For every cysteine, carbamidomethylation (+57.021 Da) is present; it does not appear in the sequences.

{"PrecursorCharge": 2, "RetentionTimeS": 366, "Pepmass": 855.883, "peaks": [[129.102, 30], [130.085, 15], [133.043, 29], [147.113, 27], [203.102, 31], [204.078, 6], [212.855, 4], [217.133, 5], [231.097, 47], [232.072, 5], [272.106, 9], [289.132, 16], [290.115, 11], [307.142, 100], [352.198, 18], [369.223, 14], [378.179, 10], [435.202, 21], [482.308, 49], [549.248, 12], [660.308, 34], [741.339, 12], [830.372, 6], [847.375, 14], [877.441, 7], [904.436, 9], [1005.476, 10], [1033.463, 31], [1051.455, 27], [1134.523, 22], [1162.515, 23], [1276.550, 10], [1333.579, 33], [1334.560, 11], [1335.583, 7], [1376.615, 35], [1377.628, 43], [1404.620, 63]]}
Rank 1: TELCRPFEENGACK (0.99)
Modifications: only the fixed ones; Explained intensity: 83%; Backbone bonds with an ion: 9 of 13; Order taken from the database: T1-E2, L3-R5, P6-F7
Ions assigned:
mz,ion
147.11,y1
307.14,y2
378.18,y3
435.20,y4
549.25,y5
1051.46,y9
231.10,b2
660.31,b5
904.44,b7
1033.46,b8
1162.52,b9
1276.55,b10
1333.58,b11
1404.62,b12
129.10,y1-H2O
130.09,y1-NH3
289.13,y2-H2O
290.12,y2-NH3
203.10,a2
1005.48,a8
1134.52,a9
1376.62,a12
847.38,p-NH3(2+)
204.08,internal AC-CO
232.07,internal AC
133.04,C(cam) immonium
1377.63,a12 iso1

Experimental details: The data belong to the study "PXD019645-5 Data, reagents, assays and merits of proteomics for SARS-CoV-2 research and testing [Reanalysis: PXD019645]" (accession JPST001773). Cleaved with trypsin. The instrument used was Orbitrap Fusion Lumos.